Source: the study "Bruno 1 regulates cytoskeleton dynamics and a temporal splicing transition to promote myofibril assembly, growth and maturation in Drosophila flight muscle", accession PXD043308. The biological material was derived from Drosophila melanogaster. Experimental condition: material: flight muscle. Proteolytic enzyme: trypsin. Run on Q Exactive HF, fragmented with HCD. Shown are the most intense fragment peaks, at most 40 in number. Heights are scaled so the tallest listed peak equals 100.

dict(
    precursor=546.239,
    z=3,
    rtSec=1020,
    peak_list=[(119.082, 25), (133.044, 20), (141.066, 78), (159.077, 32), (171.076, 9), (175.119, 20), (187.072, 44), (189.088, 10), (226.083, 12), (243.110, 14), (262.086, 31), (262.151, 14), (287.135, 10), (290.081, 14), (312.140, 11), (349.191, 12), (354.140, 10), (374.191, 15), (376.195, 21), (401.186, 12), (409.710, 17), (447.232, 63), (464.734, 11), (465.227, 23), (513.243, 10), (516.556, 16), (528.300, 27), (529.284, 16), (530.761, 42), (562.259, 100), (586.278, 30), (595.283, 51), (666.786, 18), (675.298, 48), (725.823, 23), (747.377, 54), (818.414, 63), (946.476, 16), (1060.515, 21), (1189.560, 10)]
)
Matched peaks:
175.119 → y1
262.151 → y2
376.195 → y3
447.232 → y4
562.259 → y5
747.377 → y6
374.191 → y6^2
818.414 → y7
409.710 → y7^2
946.476 → y8
1060.515 → y9
530.761 → y9^2
1189.560 → y10
595.283 → y10^2
675.298 → y11^2
725.823 → y12^2
187.072 → b2
464.734 → y8-H2O^2
465.227 → y8-NH3^2
586.278 → y10-H2O^2
666.786 → y11-NH3^2
159.077 → a2
243.110 → internal-NQ
262.086 → internal-TC(cam)
290.081 → internal-C(cam)E
133.044 → C(cam) immonium
Putative IDs: {"ADTC(cam)ENQAK(cam)DANSR": "probable"}
Elemental formula: C61H101N23O28S; Cleavages seen: 12 of 13; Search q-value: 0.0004; Source protein: Tropomyosin-2 (Tm2, P09491); Observed mass: 1635.695 Da; Order not fixed by the main ion series: A1-D2